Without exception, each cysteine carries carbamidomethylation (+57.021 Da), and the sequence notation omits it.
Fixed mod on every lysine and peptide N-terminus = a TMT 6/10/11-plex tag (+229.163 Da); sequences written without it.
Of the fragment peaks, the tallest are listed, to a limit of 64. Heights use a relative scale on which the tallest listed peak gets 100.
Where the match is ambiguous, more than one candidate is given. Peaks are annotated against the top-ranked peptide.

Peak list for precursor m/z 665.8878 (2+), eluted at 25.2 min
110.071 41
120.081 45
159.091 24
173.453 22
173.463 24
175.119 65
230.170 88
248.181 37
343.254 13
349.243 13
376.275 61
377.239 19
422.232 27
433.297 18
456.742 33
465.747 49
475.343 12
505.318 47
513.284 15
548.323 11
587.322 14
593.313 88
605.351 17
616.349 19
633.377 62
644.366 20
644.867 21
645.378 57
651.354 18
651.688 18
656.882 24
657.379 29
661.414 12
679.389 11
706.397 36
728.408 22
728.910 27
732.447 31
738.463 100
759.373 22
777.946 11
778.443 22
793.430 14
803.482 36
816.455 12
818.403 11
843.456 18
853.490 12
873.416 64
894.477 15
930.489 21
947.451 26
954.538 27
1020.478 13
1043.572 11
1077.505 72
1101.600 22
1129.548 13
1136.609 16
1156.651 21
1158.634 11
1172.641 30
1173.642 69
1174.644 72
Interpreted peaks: 175.119 = y1 +R, 738.463 = y6, 853.490 = y7 +D, 954.538 = y8 +T, 377.239 = b1 +F, 593.313 = b3 +TD, 706.397 = b4 +L, 843.456 = b5 +H, 422.232 = b5^2, 930.489 = b6 +S, 465.747 = b6^2, 1043.572 = b7 +I, 1156.651 = b8 +I, 456.742 = b6-18^2, 513.284 = b7-18^2, 349.243 = a1, 656.882 = prec-18^2, 657.379 = prec-17^2, 110.071 = H immonium, 120.081 = F immonium, 230.170 = cleaved tag
Sequence: FTDLHSIIR (0.99)
Formula: C58[13C]4H100N15[15N]O16; Calculated monoisotopic mass: 1329.7608 Da; Protein: EF-hand calcium-binding domain-containing protein 5 (EFCAB5, A4FU69); Taxon: Homo sapiens; Precursor neutral mass: 1329.761 Da; Residues whose order the peaks leave open: none

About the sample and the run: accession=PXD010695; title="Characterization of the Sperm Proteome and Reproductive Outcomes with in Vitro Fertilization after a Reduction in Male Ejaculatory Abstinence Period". Organism(s): Homo sapiens. Recorded for this sample: material: sperm from semen; clinical group: normal. Digested with trypsin. Precursors were fragmented using HCD; instrument: Orbitrap Fusion.